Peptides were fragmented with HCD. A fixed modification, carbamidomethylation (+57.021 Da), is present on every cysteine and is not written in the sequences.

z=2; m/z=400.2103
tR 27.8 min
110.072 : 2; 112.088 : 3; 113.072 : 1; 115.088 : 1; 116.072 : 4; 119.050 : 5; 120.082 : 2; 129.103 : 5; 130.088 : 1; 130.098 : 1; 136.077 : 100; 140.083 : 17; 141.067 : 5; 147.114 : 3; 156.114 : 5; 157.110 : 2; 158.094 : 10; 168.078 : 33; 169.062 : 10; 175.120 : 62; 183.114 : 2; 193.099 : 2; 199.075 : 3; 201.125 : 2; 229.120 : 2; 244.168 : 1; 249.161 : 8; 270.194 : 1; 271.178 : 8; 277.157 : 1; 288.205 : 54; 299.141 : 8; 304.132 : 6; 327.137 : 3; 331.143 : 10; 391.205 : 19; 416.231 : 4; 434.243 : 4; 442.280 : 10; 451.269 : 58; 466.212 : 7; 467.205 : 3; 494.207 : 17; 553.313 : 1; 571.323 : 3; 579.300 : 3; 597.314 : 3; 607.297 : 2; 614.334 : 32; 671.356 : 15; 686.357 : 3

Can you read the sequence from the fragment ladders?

For the precursor at m/z 400.2103 in charge state 2+, the neutral mass is 798.406 Da.

The y series is read from the C-terminus and starts from water plus a proton (19.018):
y1 175.120: +156.102 = R
y2 288.205: +113.085 = L/I
y3 451.269: +163.064 = Y
y4 614.334: +163.065 = Y
y5 671.356: +57.022 = G
MH+ exceeds the last y ion by 128.06, corresponding to Q

Match: QGYYIR, calculated mass 798.402 Da. The steps do not tell L from I, so the letters chosen there are not shown by the ladders.

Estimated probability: 0.99
Annotated peaks: immonium R-17 (112.088), immonium Y (136.077), y1-18 (157.110), a2 (158.094), b2-18 (168.078), b2-17 (169.062), y1 (175.120), internal YI-28 (249.161), y2-18 (270.194), y2-17 (271.178), internal YI (277.157), y2 (288.205), internal YY-28 (299.141), internal YY (327.137), b3-18 (331.143), precursor-18(2+) (391.205), y3-17 (434.243), y3 (451.269), b4-18 (494.207), b5-18 (607.297), y4 (614.334), y5 (671.356)